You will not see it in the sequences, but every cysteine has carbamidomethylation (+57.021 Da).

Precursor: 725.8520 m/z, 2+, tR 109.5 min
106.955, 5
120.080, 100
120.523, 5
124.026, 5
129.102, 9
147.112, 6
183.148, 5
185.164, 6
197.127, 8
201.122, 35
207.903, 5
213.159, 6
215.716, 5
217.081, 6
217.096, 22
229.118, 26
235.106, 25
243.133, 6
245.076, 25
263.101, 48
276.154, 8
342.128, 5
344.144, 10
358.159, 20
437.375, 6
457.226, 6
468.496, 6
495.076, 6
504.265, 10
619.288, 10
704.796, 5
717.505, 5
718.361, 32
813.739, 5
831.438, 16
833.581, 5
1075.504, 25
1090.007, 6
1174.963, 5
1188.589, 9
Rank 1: FDIDELVDEVEK
Estimated confidence: confident
Alternative assignments: none in contention
Elemental formula: C64H99N13O25
Calculated mass: 1449.6875 Da
Bond coverage: 8 of 11
Protein: Clathrin heavy chain (bma-chc-1, A0A0H5SLM6)
Protein's organism: Brugia malayi
Peak labels:
106.955, 5 (none)
120.080, 100 (imm F)
120.523, 5 (none)
124.026, 5 (none)
129.102, 9 (y1-18)
147.112, 6 (y1)
183.148, 5 (none)
185.164, 6 (int. LV-28)
197.127, 8 (none)
201.122, 35 (int. DI-28)
207.903, 5 (none)
213.159, 6 (int. LV)
215.716, 5 (none)
217.081, 6 (int. DE-28)
217.096, 22 (none)
229.118, 26 (int. DI)
235.106, 25 (a2)
243.133, 6 (int. EL)
245.076, 25 (int. DE)
263.101, 48 (b2)
276.154, 8 (y2)
342.128, 5 (none)
344.144, 10 (int. DID)
358.159, 20 (int. IDE)
437.375, 6 (none)
457.226, 6 (int. DELV)
468.496, 6 (none)
495.076, 6 (none)
504.265, 10 (y4)
619.288, 10 (y5)
704.796, 5 (none)
717.505, 5 (none)
718.361, 32 (y6)
813.739, 5 (none)
831.438, 16 (y7)
833.581, 5 (none)
1075.504, 25 (y9)
1090.007, 6 (none)
1174.963, 5 (none)
1188.589, 9 (y10)

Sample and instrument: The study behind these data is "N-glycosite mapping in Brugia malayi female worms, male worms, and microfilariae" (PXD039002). The sample derives from Brugia malayi. The sample: material: whole worms; time: adult female; treatment: PNGase F deglycosylation in 18O water; extract: total tryptic peptides (no enrichment). The digestion used trypsin. Acquired on Q Exactive with HCD.